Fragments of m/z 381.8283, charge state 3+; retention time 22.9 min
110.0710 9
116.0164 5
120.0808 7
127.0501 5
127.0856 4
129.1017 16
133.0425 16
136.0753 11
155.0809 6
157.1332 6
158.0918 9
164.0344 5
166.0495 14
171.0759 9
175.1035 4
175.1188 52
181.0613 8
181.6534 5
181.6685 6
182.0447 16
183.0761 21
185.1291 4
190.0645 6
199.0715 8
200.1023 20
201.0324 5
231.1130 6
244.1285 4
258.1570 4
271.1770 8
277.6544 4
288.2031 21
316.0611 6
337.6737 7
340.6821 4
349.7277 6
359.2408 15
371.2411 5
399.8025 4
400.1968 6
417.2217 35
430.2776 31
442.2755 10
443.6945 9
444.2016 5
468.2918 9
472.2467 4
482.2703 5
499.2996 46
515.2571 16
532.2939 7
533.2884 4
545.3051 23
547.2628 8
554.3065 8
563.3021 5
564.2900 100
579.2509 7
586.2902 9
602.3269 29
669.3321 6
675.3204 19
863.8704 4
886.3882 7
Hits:
1. C(+57.02)PGC(+57.02)DHEIR (99%)
Formula: C44H70N16O16S2; Monoisotopic mass: 1142.4597 Da; Precursor error: +2.9 ppm; Bonds covered: 5 of 8; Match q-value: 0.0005; From protein: Uncharacterized protein Rv1322 (Rv1322, P9WM27); Organism: Mycobacterium tuberculosis; Measured neutral mass: 1142.463 Da; Residues the ladder does not order: C1-P2, G3-C4, H6-E7
Peak labels: immonium H = 110.0710, a1 = 133.0425, y1-NH3 = 158.0918, y1 = 175.1188, y2-NH3 = 271.1770, y4^2+ = 277.6544, y2 = 288.2031, y7^2+ = 443.6945, y4 = 554.3065, y5 = 669.3321, y7 = 886.3882

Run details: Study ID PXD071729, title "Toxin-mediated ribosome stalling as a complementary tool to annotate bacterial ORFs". The sample was taken from Mycobacterium tuberculosis H37Rv. The digest was prepared with trypsin. The mass spectrometer was Orbitrap Eclipse.